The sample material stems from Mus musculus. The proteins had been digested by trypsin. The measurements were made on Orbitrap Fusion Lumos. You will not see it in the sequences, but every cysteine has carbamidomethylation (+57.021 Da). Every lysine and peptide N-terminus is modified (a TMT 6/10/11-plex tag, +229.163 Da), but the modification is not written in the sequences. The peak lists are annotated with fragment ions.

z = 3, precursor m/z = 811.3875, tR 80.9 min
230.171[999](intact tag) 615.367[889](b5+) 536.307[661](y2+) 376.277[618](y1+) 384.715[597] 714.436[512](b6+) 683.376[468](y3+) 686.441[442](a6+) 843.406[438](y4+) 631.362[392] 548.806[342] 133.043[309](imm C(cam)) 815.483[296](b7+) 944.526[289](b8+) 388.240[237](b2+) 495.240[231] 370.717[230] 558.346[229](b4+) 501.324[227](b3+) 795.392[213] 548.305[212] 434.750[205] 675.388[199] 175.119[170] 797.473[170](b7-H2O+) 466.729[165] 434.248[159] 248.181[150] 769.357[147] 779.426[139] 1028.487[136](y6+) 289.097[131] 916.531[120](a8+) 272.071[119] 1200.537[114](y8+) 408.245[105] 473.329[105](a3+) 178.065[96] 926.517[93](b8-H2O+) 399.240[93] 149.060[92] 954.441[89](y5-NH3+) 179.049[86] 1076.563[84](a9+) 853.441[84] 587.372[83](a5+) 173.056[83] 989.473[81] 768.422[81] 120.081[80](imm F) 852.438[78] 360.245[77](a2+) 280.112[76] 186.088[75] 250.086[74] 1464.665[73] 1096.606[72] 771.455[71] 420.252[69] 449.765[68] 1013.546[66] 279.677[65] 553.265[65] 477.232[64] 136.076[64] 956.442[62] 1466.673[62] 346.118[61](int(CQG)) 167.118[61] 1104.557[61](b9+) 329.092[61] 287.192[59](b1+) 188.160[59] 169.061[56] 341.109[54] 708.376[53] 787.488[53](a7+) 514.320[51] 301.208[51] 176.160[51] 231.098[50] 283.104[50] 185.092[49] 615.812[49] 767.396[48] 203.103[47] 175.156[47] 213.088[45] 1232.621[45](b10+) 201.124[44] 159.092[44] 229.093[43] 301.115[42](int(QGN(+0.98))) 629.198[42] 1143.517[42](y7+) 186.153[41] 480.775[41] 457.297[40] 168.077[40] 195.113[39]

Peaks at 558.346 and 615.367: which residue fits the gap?
Difference 57.021, in line with glycine (G) (residue mass 57.021).

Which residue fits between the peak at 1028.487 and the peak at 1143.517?
Observed 115.030, residue mass 115.027, matched to asparagine (N) with deamidation.

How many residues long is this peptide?
18 residues in total.

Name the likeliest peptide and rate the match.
{"GTLGGVTECQGN(+0.98)GQCFCK": "firm"}

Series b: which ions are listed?
b1, b2, b3, b4, b5, b6, b7, b8, b9 and b10.

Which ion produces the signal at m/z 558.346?
mz=558.346; ion=b4+; description=the first 4 residues (GTLG), charge 1+